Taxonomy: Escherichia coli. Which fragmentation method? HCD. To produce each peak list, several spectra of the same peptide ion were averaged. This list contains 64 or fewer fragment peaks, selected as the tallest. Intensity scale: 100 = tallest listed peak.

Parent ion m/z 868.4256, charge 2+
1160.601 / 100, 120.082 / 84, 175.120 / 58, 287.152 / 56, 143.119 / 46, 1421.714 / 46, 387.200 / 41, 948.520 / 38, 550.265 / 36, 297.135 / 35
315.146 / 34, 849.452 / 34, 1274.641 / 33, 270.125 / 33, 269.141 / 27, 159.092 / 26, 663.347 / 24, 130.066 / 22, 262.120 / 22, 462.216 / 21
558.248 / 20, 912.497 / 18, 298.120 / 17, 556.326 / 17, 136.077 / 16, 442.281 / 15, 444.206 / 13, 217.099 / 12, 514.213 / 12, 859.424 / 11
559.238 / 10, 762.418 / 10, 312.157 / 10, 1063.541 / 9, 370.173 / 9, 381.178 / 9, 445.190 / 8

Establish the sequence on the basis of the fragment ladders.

Precursor: m/z 868.4256; charge: 2+; neutral mass: 1734.837 Da.

y ladder, starting at 19.018 for water plus a proton, read from the C-terminus:
y1 175.120: +156.102 = R
y3 387.200: +212.080 = a gap (could be D + P, in either order)
y4 550.265: +163.065 = Y
y5 663.347: +113.082 = L/I
y6 762.418: +99.071 = V
y7 849.452: +87.034 = S
y8 948.520: +99.068 = V
y9 1063.541: +115.021 = D
y10 1160.601: +97.060 = P
y11 1274.641: +114.040 = N
y12 1421.714: +147.073 = F
Last y -> MH+ (whole peptide): 314.13 = a gap (could be Q + W, in either order)

Starting from a proton (1.007), the b series reads from the N-terminus:
b2 315.146: +314.139 = a gap (could be Q + W, in either order)
b3 462.216: +147.070 = F

What the steps support is <gap 314.139>FNPDVSVLY<gap 212.080>R; they leave the rest open. L stands for leucine or isoleucine, which have the same mass.

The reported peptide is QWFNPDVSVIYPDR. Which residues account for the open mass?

314.139: QW, 314.138 by calculation
212.080: PD, 212.080 by calculation
Whole peptide: calculated 1734.837 Da, measured 1734.837.

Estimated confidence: 0.99
Marked peaks:
* 120.082 = immonium F
* 136.077 = immonium Y
* 159.092 = immonium W
* 175.120 = y1
* 262.120 = int. FN
* 287.152 = a2
* 297.135 = b2-H2O
* 298.120 = b2-NH3
* 312.157 = int. PDV
* 315.146 = b2
* 370.173 = y3-NH3
* 387.200 = y3
* 444.206 = b3-H2O
* 445.190 = b3-NH3
* 462.216 = b3
* 550.265 = y4
* 558.248 = b4-H2O
* 559.238 = b4-NH3
* 663.347 = y5
* 762.418 = y6
* 849.452 = y7
* 859.424 = prec-H2O++
* 948.520 = y8
* 1063.541 = y9
* 1160.601 = y10
* 1274.641 = y11
* 1421.714 = y12